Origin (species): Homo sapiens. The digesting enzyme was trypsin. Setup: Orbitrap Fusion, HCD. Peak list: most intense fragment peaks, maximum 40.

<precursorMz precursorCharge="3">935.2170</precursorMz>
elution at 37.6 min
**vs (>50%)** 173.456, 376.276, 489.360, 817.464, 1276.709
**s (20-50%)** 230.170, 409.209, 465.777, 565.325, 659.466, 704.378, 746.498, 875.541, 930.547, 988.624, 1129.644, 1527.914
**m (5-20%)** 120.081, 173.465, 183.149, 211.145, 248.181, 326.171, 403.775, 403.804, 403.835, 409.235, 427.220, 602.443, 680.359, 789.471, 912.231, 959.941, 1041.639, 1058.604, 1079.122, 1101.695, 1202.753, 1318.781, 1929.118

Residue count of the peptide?
Number of residues: 22.

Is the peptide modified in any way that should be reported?
Affirmative: a TMT 6/10/11-plex tag on the N-terminus and a TMT 6/10/11-plex tag on K22.

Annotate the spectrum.
120.081 = imm(F) | 183.149 = internal PI-CO | 211.145 = internal PI | 230.170 = cleaved tag | 326.171 = internal PID | 376.276 = y1 | 427.220 = internal PIDT | 489.360 = y2 | 602.443 = y3 | 659.466 = y4 | 704.378 = b5 | 746.498 = y5 | 789.471 = a6 | 817.464 = b6 | 875.541 = y6 | 930.547 = b7 | 988.624 = y7 | 1058.604 = b8 | 1129.644 = b9 | 1202.753 = y9 | 1276.709 = b10 | 1527.914 = y12

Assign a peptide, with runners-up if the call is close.
1) [TMT6plex]-SATSQIIQAFPIDTLLESGIIK[TMT6plex], almost certain

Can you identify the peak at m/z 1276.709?
Identity of m/z 1276.709: b10 - the first 10 residues (SATSQIIQAF), charge 1+.

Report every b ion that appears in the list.
b5, b6, b7, b8, b9 and b10.

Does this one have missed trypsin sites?
None.